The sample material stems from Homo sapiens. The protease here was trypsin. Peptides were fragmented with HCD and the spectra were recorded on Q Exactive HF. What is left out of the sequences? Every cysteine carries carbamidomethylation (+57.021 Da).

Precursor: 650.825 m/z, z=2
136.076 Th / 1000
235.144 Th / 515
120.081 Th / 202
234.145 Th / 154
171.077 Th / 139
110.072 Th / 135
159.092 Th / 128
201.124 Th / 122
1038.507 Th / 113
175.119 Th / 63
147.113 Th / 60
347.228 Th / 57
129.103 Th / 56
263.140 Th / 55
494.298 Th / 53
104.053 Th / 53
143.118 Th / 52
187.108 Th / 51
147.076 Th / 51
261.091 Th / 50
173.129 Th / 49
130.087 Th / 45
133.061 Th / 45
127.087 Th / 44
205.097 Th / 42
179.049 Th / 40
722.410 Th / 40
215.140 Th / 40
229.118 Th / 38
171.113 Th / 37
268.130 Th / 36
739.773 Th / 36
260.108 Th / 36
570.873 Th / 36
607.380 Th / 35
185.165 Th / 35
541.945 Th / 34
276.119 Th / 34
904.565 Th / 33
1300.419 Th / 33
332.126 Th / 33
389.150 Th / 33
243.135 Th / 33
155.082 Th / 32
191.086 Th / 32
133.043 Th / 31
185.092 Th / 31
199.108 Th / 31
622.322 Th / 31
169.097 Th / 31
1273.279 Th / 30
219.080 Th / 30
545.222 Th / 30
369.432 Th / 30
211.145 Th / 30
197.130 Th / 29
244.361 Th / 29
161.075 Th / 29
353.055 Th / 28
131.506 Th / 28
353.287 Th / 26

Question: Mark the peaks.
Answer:
ion	m/z
y1 +K	147.113
y2 +S	234.145
y3 +I	347.228
y4 +F	494.298
y5 +L	607.380
y6 +D	722.410
y9 +SND	1038.507
b2 +VY	263.140
y1-H2O	129.103
y1-NH3	130.087
a2	235.144
IS-CO internal	173.129
IS internal	201.124
DL internal	229.118
immonium F	120.081
immonium Y	136.076

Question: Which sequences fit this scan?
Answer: VYSNDDLFISK - 99%

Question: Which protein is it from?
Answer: Reticulon-4 (RTN4, Q9NQC3), residues 839 to 849.